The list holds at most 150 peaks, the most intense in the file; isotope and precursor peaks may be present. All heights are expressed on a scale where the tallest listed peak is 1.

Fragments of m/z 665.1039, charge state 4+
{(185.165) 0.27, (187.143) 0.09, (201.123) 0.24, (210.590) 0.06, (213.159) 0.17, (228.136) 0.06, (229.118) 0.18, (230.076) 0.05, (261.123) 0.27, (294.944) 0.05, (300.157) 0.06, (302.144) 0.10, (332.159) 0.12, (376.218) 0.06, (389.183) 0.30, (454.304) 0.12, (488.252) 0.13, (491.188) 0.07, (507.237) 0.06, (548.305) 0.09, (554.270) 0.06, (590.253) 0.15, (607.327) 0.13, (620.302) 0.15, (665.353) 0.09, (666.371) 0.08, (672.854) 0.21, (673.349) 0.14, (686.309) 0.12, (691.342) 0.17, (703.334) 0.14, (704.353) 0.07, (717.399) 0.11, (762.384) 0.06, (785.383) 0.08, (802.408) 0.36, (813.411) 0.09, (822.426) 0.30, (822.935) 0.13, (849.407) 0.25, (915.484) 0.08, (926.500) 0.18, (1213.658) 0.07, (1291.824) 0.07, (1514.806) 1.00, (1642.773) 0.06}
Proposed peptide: VINDNFVIVEGLMSTVH(+57.02)AITATQK
Chance of being right: 40%
Other candidates: something else (60%)
Observed mass: 2656.386 Da
Fragment annotation: y3 (376.218); y5 (548.305); y8 (926.500); y11 (1213.658); y11^2+ (607.327); y12^2+ (672.854); y14 (1514.806); y15^2+ (822.426); b2 (213.159); b6 (703.334); b7 (802.408); b8 (915.484); y15-H2O^2+ (813.411); b6-NH3 (686.309); b7-NH3 (785.383); a2 (185.165); TV internal (201.123); IN internal (228.136); VE internal (229.118); ND internal (230.076); EGL internal (300.157); GLMS internal (389.183); NDNF internal (491.188); y12^2+ M+1 (673.349)

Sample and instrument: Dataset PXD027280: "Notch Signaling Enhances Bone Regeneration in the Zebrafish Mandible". Sample organism: Danio rerio. Sample details: material: regenerating mandible tissue. The digestion used trypsin. The data come from Q Exactive HF. The peak lists were processed by MaxQuant, which moves fragments of known charge to their 1+ m/z.